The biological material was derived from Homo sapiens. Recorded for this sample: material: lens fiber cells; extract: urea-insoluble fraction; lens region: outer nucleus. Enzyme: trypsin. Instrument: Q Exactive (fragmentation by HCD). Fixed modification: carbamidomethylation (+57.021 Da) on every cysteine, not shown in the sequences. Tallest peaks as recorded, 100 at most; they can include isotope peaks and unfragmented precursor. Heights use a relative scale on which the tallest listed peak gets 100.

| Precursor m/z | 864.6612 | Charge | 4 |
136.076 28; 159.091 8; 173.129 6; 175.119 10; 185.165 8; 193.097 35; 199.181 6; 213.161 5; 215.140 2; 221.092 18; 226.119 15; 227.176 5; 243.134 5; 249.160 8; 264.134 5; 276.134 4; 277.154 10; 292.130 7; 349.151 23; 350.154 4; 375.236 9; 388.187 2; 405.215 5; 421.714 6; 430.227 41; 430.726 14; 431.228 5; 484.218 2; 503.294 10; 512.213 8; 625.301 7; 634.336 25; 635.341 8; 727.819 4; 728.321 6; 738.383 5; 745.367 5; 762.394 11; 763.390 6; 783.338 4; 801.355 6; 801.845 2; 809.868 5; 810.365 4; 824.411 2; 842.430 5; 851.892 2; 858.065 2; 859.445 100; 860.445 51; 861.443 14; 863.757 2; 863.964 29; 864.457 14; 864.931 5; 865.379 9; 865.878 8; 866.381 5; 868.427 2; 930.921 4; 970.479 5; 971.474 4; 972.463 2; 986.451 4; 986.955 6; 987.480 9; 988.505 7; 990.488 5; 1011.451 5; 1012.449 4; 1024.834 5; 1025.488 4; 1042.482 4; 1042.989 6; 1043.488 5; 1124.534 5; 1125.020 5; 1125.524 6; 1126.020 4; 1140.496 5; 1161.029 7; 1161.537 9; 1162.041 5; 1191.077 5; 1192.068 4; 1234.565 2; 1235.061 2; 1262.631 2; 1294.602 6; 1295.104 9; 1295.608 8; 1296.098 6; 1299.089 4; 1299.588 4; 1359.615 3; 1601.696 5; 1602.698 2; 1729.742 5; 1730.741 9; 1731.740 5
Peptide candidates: {"GYQYLLEPGDFRHWN(+0.98)EWGAFQPQMQSLR selected as M+1": 0.80}
Fragment ions: 175.119 y1, 375.236 y3, 503.294 y4, 634.336 y5, 762.394 y6, 859.445 y7, 430.227 y7++, 1262.631 y11, 1294.602 y21++, 221.092 b2, 349.151 b3, 512.213 b4, 625.301 b5, 738.383 b6, 1161.029 b19++, 1234.565 b20++, 745.367 y6-NH3, 842.430 y7-NH3, 421.714 y7-NH3++, 970.479 y8-NH3, 930.921 b15-NH3++, 193.097 a2, 484.218 a4, 199.181 int LL-CO, 215.140 int LE-CO, 226.119 int QP, 227.176 int LL, 243.134 int LE, 249.160 int YL-CO, 264.134 int YQ-CO, 276.134 int FQ, 277.154 int YL, 292.130 int YQ, 405.215 int QYL, 136.076 imm Y, 159.091 imm W, 350.154 b3 13C, 430.726 y7++ 13C, 431.228 y7++ 13C2, 635.341 y5 13C, 763.390 y6 13C, 860.445 y7 13C, 861.443 y7 13C2, 971.474 y8-NH3 13C, 1161.537 b19++ 13C, 1162.041 b19++ 13C2, 1235.061 b20++ 13C, 1295.104 y21++ 13C, 1295.608 y21++ 13C2, 1296.098 y21++ 13C3